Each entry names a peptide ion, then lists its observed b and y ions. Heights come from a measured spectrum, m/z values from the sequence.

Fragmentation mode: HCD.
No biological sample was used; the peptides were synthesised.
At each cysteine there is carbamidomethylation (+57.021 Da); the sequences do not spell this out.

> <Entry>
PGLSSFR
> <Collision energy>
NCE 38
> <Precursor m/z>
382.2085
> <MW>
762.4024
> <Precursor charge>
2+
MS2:
{155.081, 531} b2
{175.119, 439} y1
{268.166, 15} b3
{322.187, 61} y2
{409.219, 98} y3
{496.251, 384} y4
{609.336, 182} y5
{666.357, 1000} y6
$$$$

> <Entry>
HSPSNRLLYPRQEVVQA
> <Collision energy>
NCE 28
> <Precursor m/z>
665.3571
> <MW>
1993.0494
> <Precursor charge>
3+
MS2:
{218.114, 83} y2
{225.098, 453} b2
{789.910, 46} b13++
{839.445, 130} b14++
{885.487, 1000} y15++
{888.979, 311} b15++
{929.003, 436} y16++
$$$$

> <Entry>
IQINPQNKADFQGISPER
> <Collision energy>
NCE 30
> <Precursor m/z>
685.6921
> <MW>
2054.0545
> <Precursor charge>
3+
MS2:
{175.119, 89} y1
{242.150, 753} b2
{304.162, 18} y2
{355.234, 112} b3
{401.214, 141} y3
{469.277, 48} b4
{488.246, 251} y4
{601.330, 60} y5
{624.323, 43} y11++
{658.352, 446} y6
{681.344, 64} y12++
{745.373, 62} y13++
{786.410, 152} y7
{793.900, 1000} y14++
{850.921, 366} y15++
{907.463, 375} y16++
{933.479, 161} y8
{971.492, 39} y17++
{1048.506, 115} y9
{1119.543, 181} y10
{1122.590, 32} b10
{1247.638, 46} y11
{1361.681, 55} y12
{1586.792, 33} y14
$$$$

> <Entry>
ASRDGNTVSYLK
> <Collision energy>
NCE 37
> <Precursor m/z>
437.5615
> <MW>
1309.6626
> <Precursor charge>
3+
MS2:
{147.113, 772} y1
{158.092, 13} b3++
{159.076, 50} b2
{255.650, 10} y4++
{260.197, 892} y2
{301.138, 19} b6++
{315.178, 77} b3
{351.662, 40} b7++
{423.260, 210} y3
{430.204, 115} b4
{487.226, 224} b5
{510.292, 1000} y4
{526.244, 29} b10++
{601.269, 817} b6
{609.361, 171} y5
{620.320, 23} y11++
{702.317, 378} b7
{710.408, 48} y6
{888.417, 9} b9
$$$$

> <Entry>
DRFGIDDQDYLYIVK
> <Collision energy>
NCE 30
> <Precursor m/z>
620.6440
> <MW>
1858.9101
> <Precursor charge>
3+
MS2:
{147.113, 335} y1
{246.181, 355} y2
{272.135, 231} b2
{352.672, 74} b6++
{359.265, 276} y3
{399.742, 71} y6++
{410.185, 143} b7++
{419.204, 83} b3
{474.215, 25} b8++
{476.225, 434} b4
{522.329, 624} y4
{531.728, 56} b9++
{589.309, 1000} b5
{635.413, 568} y5
{704.336, 792} b6
{798.476, 572} y6
{819.363, 656} b7
{857.410, 20} b14++
{913.503, 745} y7
{947.422, 115} b8
{1041.562, 64} y8
{1062.449, 354} b9
{1156.589, 18} y9
{1225.512, 114} b10
{1271.615, 17} y10
{1338.596, 78} b11
$$$$

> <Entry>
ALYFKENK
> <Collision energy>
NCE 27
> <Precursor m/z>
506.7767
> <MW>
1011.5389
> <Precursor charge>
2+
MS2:
{147.113, 73} y1
{185.128, 421} b2
{261.156, 215} y2
{333.184, 21} y5++
{348.192, 136} b3
{390.198, 104} y3
{414.716, 1000} y6++
{471.258, 339} y7++
{495.260, 25} b4
{518.293, 231} y4
{623.355, 11} b5
{665.362, 471} y5
{752.398, 80} b6
{828.425, 835} y6
{866.441, 30} b7
{941.509, 24} y7
$$$$

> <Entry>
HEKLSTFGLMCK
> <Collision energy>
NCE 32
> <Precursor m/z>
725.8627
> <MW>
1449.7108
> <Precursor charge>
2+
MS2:
{147.113, 179} y1
{267.109, 1000} b2
{307.143, 649} y2
{395.204, 121} b3
{438.184, 305} y3
{450.732, 20} b8++
{507.274, 84} b9++
{508.288, 101} b4
{551.268, 60} y4
{572.795, 27} b10++
{592.812, 42} y10++
{595.320, 37} b5
{608.289, 203} y5
{652.810, 24} b11++
{657.333, 89} y11++
{696.367, 42} b6
{755.358, 155} y6
{843.436, 74} b7
{856.406, 144} y7
{900.457, 66} b8
{943.438, 374} y8
{1013.541, 152} b9
{1056.522, 362} y9
{1144.582, 129} b10
{1184.617, 582} y10
{1304.613, 36} b11
{1313.659, 200} y11
$$$$

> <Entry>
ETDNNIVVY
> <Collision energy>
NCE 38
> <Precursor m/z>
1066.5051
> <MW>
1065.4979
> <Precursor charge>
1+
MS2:
{182.081, 102} y1
{231.098, 250} b2
{281.150, 207} y2
{346.124, 195} b3
{460.167, 386} b4
{574.210, 1000} b5
{687.294, 183} b6
$$$$

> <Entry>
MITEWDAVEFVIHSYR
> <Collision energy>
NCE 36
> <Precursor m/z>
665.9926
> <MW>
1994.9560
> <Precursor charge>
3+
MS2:
{175.119, 229} y1
{245.132, 331} b2
{281.640, 70} y4++
{338.182, 122} y2
{346.180, 108} b3
{425.214, 345} y3
{461.251, 37} y7++
{525.772, 27} y8++
{562.273, 669} y4
{610.825, 85} y10++
{668.338, 31} y11++
{675.357, 596} y5
{761.378, 35} y12++
{774.426, 508} y6
{921.494, 697} y7
{1050.537, 1000} y8
{1149.605, 374} y9
{1220.642, 301} y10
{1335.669, 267} y11
{1521.749, 27} y12
$$$$